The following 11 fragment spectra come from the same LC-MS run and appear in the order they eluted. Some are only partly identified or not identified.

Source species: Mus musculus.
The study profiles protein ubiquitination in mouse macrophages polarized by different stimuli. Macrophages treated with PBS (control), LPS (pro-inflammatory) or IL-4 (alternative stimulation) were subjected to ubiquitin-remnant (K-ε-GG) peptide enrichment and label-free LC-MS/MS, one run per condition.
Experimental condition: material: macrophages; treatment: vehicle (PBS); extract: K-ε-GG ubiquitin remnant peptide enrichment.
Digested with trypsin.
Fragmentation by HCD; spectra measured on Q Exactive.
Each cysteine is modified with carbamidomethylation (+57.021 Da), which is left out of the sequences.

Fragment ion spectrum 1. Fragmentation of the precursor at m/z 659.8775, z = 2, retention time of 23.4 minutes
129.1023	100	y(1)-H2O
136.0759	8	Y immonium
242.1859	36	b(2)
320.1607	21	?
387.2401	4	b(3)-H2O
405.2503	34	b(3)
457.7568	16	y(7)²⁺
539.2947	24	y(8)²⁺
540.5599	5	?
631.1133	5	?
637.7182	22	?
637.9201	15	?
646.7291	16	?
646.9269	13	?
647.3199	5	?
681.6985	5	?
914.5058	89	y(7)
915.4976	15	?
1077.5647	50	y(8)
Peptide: LKYPVSK(gg)QNK, 0.60

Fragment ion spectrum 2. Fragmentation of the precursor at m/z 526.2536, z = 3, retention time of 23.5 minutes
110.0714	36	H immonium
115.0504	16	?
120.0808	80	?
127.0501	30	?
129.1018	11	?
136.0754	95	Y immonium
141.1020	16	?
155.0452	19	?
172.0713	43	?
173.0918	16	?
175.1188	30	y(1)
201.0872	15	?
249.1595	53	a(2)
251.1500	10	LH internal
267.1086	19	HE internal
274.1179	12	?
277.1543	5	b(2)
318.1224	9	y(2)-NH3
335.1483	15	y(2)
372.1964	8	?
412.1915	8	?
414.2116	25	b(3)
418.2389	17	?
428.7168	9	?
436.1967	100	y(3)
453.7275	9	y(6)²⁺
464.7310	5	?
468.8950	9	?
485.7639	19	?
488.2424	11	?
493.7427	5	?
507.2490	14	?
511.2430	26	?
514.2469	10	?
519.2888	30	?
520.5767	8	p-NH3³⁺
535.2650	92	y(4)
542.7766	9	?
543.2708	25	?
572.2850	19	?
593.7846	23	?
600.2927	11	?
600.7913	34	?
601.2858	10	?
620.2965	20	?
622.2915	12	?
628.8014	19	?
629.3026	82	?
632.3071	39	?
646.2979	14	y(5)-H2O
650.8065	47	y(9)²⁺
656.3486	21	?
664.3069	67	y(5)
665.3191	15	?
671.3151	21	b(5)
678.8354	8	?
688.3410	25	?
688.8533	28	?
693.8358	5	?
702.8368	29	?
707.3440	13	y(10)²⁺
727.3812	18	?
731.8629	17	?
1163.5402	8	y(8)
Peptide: YLHEQK(gg)EVTCR, 0.99
Theoretical neutral mass: 1575.7464 Da
Error: -4.7 ppm
Intensity explained: 43%
Cleavages seen: 9 of 10

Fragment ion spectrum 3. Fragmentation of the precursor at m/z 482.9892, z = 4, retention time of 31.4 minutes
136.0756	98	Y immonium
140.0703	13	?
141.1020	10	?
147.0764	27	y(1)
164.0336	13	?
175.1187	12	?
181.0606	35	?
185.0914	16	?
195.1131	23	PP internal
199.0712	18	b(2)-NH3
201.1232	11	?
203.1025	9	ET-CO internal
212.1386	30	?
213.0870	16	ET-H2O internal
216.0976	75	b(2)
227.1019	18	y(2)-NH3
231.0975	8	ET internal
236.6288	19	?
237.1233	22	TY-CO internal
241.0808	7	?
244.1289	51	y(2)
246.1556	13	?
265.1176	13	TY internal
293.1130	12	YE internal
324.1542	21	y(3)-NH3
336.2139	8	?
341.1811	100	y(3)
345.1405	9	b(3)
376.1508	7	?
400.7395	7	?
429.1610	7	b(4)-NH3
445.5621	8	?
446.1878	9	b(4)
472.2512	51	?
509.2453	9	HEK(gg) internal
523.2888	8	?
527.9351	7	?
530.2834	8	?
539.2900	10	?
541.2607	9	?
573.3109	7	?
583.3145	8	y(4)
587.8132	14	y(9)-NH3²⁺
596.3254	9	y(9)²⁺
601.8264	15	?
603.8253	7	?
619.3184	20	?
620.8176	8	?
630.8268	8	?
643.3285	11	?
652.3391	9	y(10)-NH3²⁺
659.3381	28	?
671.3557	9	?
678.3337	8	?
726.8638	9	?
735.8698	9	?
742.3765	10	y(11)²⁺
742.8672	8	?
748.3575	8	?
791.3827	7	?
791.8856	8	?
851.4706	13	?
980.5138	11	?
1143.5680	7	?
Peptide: SQETYETLKHEK(gg)PPQ, 0.95
Theoretical neutral mass: 1927.9276 Da
Error: +0.1 ppm
Intensity explained: 54%
Cleavages seen: 8 of 14

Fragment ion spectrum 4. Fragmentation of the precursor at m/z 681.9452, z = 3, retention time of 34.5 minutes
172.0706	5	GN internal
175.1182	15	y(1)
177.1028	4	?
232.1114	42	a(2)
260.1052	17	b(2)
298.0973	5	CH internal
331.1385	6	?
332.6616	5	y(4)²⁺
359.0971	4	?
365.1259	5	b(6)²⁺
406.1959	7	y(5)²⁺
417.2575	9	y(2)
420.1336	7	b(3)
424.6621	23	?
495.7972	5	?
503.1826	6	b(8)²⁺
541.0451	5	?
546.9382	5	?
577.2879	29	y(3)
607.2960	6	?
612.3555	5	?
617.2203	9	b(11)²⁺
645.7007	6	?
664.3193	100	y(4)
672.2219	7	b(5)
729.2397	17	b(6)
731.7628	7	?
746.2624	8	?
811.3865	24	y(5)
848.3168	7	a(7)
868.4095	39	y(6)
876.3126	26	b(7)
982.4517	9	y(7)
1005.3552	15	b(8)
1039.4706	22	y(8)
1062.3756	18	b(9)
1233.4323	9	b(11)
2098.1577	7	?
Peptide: CVCHDGFEGNGFSCK(gg)R, 0.99
Theoretical neutral mass: 2042.8145 Da
Error: -0.4 ppm
Intensity explained: 83%
Cleavages seen: 13 of 15

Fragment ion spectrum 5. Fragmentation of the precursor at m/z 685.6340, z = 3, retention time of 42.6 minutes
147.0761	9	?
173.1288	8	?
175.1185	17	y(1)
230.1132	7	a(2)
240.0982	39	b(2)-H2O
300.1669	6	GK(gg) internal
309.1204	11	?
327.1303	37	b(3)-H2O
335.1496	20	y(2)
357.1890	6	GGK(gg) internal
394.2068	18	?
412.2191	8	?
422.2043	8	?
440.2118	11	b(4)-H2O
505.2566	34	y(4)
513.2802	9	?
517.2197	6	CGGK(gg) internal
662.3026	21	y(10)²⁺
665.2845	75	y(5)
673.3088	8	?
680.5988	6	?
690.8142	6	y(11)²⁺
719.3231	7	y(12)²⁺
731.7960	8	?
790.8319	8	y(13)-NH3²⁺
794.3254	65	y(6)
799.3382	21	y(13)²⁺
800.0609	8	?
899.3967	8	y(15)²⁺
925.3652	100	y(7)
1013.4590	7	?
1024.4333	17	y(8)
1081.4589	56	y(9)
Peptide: EQSLCGGK(gg)GVMECGICR, 0.99
Theoretical neutral mass: 2053.8802 Da
Error: -0.0 ppm
Intensity explained: 84%
Cleavages seen: 13 of 16

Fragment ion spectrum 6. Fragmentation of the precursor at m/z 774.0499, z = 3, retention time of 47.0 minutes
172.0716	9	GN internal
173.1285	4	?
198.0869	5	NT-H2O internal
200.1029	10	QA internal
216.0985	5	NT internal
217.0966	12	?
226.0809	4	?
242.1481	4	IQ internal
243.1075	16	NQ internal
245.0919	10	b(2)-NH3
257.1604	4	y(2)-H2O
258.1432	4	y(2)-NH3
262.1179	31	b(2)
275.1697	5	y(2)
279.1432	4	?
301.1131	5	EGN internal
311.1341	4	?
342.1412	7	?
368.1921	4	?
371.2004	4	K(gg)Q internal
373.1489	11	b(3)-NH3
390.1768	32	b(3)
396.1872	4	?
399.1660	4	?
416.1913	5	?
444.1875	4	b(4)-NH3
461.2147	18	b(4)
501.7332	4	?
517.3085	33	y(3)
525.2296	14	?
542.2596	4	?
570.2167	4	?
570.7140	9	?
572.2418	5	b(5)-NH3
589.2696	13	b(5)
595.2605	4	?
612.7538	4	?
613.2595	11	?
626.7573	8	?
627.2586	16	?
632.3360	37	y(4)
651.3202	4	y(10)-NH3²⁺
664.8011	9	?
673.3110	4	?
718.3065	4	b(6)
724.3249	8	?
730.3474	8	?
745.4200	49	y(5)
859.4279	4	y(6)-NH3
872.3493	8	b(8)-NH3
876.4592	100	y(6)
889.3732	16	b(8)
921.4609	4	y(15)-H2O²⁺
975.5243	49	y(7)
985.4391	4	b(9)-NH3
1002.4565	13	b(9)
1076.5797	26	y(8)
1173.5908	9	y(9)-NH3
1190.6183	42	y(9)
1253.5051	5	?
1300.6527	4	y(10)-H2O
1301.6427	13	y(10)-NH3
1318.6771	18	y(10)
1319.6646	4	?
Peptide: FNQAQEGNIQNTVMLDK(gg)QK, 0.99
Theoretical neutral mass: 2319.1277 Da
Error: +0.1 ppm
Intensity explained: 79%
Cleavages seen: 15 of 18

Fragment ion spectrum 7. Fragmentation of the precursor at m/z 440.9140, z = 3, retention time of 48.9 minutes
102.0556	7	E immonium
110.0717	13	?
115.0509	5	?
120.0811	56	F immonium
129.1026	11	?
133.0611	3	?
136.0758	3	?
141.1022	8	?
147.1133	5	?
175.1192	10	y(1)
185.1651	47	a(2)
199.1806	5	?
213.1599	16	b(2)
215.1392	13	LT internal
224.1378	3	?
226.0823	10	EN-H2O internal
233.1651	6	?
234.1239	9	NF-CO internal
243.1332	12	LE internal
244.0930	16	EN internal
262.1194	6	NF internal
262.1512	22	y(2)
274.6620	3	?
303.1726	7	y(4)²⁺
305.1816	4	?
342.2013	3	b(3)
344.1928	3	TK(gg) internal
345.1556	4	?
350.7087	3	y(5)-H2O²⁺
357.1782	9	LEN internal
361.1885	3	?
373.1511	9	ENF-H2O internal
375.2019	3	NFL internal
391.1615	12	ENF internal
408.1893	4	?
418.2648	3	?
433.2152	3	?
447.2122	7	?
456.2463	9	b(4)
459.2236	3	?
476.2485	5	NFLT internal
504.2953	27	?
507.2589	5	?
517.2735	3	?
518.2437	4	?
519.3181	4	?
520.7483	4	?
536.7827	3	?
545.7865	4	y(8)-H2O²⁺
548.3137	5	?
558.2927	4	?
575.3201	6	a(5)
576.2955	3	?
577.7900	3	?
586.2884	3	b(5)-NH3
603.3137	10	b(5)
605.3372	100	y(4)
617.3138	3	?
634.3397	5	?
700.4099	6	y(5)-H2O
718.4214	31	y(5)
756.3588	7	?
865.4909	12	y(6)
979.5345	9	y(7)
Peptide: VLENFLTK(gg)SR, 0.99
Theoretical neutral mass: 1319.7197 Da
Error: +0.3 ppm
Intensity explained: 72%
Cleavages seen: 7 of 9

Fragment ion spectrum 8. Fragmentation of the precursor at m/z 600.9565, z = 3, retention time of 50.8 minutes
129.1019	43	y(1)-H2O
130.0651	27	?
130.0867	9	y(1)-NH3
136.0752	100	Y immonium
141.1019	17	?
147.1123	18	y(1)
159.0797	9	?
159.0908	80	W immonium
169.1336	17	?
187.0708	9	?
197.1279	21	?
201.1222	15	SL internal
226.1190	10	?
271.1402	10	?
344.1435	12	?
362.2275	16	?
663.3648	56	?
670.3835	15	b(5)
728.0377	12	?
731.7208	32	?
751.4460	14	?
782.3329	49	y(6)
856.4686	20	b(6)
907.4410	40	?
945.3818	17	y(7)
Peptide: IK(gg)SLNWYEDNNYK, 0.90
Theoretical neutral mass: 1799.8479 Da
Error: -0.1 ppm
Intensity explained: 55%
Cleavages seen: 4 of 12

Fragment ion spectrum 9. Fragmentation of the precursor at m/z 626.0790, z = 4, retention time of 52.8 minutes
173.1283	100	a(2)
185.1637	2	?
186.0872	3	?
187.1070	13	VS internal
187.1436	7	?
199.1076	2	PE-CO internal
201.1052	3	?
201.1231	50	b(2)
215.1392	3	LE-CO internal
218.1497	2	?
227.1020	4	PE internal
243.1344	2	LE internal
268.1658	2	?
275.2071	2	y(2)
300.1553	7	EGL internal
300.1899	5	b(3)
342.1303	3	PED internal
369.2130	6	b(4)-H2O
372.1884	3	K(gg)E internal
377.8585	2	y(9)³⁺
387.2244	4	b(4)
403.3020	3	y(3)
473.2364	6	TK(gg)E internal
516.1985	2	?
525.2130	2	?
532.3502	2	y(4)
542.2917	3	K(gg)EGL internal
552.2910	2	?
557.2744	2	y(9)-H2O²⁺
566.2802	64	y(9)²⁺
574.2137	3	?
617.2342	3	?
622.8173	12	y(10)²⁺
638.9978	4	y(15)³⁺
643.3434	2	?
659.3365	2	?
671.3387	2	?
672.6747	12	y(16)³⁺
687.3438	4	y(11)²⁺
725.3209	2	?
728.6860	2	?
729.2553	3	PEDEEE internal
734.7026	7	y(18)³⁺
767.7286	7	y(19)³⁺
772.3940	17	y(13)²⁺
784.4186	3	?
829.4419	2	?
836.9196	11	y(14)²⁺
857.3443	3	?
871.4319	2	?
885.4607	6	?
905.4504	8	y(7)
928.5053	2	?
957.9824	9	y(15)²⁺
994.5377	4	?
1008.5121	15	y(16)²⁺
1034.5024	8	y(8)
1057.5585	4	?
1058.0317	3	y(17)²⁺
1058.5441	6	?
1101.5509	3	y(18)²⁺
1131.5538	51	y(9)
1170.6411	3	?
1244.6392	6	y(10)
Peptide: SLVSVTK(gg)EGLELPEDEEEKKK, 0.99
Theoretical neutral mass: 2500.2908 Da
Error: -1.6 ppm
Intensity explained: 85%
Cleavages seen: 15 of 20

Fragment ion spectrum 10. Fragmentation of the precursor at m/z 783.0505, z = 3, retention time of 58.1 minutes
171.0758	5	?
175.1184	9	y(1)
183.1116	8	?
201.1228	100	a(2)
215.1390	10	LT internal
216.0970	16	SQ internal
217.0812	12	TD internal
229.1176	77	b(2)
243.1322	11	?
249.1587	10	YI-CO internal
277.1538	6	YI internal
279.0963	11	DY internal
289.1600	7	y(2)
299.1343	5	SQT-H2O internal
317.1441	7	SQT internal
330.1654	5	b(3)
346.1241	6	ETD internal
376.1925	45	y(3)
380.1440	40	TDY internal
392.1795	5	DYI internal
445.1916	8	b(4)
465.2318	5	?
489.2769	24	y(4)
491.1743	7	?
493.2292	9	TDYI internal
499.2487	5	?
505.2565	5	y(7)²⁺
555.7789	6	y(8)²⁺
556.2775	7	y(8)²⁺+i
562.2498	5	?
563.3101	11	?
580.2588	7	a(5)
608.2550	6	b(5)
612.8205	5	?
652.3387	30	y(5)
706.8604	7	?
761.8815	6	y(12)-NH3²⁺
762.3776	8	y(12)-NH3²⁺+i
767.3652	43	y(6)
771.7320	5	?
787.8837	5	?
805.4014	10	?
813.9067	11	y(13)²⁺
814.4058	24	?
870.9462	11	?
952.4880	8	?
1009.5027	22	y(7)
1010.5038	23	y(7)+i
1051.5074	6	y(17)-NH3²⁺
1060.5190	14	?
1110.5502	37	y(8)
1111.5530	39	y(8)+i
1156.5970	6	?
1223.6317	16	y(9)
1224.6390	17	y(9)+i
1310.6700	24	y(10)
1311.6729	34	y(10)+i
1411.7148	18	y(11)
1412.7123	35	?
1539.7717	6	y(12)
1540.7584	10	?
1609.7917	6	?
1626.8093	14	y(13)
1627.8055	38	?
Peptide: VETDYISQTSLTK(gg)DYLSNR, 0.99
Theoretical neutral mass: 2346.1339 Da
Error: -1.8 ppm
Intensity explained: 77%
Cleavages seen: 17 of 18

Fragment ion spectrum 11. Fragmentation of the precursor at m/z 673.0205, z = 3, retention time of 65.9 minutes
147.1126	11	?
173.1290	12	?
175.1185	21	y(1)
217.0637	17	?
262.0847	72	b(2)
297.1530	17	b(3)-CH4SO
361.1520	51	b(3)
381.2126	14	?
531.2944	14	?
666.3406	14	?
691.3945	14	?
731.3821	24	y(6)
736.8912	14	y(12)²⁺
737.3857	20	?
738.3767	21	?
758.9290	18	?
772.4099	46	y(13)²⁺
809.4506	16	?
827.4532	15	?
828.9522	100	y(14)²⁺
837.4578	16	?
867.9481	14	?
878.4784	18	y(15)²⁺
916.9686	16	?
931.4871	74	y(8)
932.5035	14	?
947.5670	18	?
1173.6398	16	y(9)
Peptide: M(ox)NVLADALK(gg)SINNAEKR, 0.98
Theoretical neutral mass: 2016.0422 Da
Error: -1.3 ppm
Intensity explained: 63%
Cleavages seen: 8 of 16